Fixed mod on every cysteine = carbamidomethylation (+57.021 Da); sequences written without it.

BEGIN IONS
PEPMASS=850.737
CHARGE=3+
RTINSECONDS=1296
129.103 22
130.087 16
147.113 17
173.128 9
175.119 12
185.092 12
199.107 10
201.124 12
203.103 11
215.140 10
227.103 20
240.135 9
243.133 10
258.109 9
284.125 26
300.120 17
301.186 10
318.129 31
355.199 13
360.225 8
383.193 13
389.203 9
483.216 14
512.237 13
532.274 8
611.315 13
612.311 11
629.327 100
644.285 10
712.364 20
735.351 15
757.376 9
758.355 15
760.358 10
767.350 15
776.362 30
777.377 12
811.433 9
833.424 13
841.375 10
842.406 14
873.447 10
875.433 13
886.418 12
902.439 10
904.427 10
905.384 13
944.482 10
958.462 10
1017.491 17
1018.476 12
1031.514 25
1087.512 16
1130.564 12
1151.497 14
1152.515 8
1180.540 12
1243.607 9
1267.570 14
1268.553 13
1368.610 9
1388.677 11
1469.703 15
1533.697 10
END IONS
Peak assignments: {"y1+": 147.113, "y3+": 360.225, "y5+": 532.274, "y6+": 629.327, "y7+": 776.362, "y8+": 875.433, "y14+": 1533.697, "y14++": 767.350, "b2+": 203.103, "b3+": 318.129, "b9+": 904.427, "b12+": 1243.607, "y1-H2O+": 129.103, "y1-NH3+": 130.087, "y6-H2O+": 611.315, "y7-CH4SO+": 712.364, "y7-H2O+": 758.355, "y8-CH4SO+": 811.433, "y9-CH4SO+": 958.462, "y10-CH4SO+": 1087.512, "y14-CH4SO+": 1469.703, "y14-CH4SO++": 735.351, "b2-H2O+": 185.092, "b3-H2O+": 300.120, "b7-H2O+": 644.285, "b8-H2O+": 757.376, "b9-H2O+": 886.418, "VT-CO internal": 173.128, "PE-CO internal": 199.107, "VT internal": 201.124, "IE-CO internal": 215.140, "PE internal": 227.103, "IE internal": 243.133, "PEG internal": 284.125, "PEGV internal": 383.193, "PEGVE internal": 512.237}
Best match: TTDVTGSIELPEGVEM[Oxidation]VM[Oxidation]PGDNVK [99%]
PTMs: oxidation on M16 and oxidation on M18
Chemical formula: C106H176N26O42S2
Theoretical neutral mass: 2549.1877 Da
Order taken from the database: V4-E9, P11-E12, G13-M16, G20-D21, N22-V23

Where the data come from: Sample from Vibrio cholerae O1 biovar El Tor str. N16961. The protease here was trypsin. The mass spectrometer used for acquisition was Orbitrap Fusion Lumos.